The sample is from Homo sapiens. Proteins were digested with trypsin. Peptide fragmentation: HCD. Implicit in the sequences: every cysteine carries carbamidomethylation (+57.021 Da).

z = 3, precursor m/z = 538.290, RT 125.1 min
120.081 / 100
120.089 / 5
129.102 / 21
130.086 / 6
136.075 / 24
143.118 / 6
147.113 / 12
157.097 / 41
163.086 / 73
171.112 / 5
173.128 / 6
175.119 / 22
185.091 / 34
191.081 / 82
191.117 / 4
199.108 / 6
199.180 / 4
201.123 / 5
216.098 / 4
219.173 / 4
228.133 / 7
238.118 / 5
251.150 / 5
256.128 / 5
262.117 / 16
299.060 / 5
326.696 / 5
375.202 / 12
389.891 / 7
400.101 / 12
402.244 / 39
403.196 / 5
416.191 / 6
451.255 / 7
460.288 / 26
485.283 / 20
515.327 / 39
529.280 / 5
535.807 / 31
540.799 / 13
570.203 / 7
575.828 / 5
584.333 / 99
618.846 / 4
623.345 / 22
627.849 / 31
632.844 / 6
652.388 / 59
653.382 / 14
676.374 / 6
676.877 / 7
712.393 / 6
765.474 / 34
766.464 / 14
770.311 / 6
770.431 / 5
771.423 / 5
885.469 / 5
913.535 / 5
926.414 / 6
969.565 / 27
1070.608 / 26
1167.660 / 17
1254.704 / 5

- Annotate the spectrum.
  175.12 y1 +R, 402.24 y4 +GGL, 515.33 y5 +L, 652.39 y6 +H, 326.70 y6++, 765.47 y7 +L, 969.57 y9 +GF, 485.28 y9++, 1070.61 y10 +T, 535.81 y10++, 1167.66 y11 +P, 584.33 y11++, 627.85 y12++ +S, 676.37 y13++ +P, 451.26 y13+++, 191.08 b1 +[Carbamyl]-F, 262.12 b2 +A, 618.85 y12-H2O++, 163.09 a1, 143.12 int. LG-CO, 157.10 int. PS-CO, 171.11 int. LG, 185.09 int. PS, 199.11 int. PT, 228.13 int. LGG, 238.12 int. APS-H2O, 251.15 int. LH, 256.13 int. APS, 403.20 int. PTGF, 120.08 Imm-F, 676.88 y13++ isotope

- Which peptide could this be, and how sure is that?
  [Carbamyl]-FAPSPTGFLHLGGLR [confident, 99%]